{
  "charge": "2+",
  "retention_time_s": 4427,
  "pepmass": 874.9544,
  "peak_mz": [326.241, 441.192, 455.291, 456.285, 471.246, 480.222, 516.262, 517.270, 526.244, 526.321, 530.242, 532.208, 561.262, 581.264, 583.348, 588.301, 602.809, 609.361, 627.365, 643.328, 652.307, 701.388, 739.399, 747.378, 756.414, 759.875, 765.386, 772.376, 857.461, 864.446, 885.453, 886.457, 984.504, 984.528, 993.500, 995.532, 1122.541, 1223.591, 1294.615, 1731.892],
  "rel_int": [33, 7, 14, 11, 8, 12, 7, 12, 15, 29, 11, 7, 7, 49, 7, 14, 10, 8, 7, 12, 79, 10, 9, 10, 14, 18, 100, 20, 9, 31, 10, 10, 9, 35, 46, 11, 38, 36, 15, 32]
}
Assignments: 480.222 = y4, 581.264 = y5 +T, 652.307 = y6 +A, 765.386 = y7 +L, 864.446 = y8 +V, 993.500 = y9 +E, 1122.541 = y10 +E, 1223.591 = y11 +T, 1294.615 = y12 +A, 326.241 = b3 +VIL, 455.291 = b4 +E, 526.321 = b5 +A, 627.365 = b6 +T, 756.414 = b7 +E, 885.453 = b8 +E, 984.528 = b9 +V, 517.270 = y5-CH4SO, 701.388 = y7-CH4SO, 747.378 = y7-H2O, 759.875 = y14-H2O^2, 609.361 = b6-H2O, 857.461 = a8, 471.246 = int. EEVL, 886.457 = b8 iso1
Match: VILEATEEVLATTM[+15.9949]GR (99%)
Mods: oxidation on M14 | Monoisotopic mass: 1747.9026 Da | Explained intensity: 77% | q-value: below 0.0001 | Order not fixed by the main ion series: V1-L3, T13-R16

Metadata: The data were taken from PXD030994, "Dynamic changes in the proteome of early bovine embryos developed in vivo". The specimen is from Bos taurus. Experimental condition: strain: Holstein (donor dams); material: pooled embryos; setting: developed in vivo; time: 8-12 cell stage. Cleavage enzyme: trypsin. What were the spectra measured on? timsTOF Pro.